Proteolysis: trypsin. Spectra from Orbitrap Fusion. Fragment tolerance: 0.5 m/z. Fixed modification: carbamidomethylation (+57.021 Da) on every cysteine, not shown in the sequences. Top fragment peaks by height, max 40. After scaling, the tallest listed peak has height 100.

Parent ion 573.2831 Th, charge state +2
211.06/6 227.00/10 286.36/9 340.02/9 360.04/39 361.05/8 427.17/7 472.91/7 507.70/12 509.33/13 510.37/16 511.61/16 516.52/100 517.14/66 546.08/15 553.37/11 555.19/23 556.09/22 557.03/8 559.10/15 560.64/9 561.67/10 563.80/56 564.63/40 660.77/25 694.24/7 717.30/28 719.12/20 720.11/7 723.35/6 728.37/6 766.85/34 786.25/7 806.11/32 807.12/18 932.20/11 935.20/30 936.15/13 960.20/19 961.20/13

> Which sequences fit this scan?
LPESFPDNAR
Reliability: very strong

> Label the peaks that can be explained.
211.06 b2+, 340.02 b3+, 360.04 y3+, 361.05 y3+ 13C, 427.17 b4+, 507.70 y9-H2O++, 516.52 y9++, 546.08 a5+, 563.80 p-H2O++, 719.12 y6+, 720.11 y6+ 13C, 786.25 b7+, 806.11 y7+, 807.12 y7+ 13C, 935.20 y8+, 936.15 y8+ 13C

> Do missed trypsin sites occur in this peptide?
The peptide contains none.

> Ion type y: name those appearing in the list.
y3, y6, y7, y8 and y9.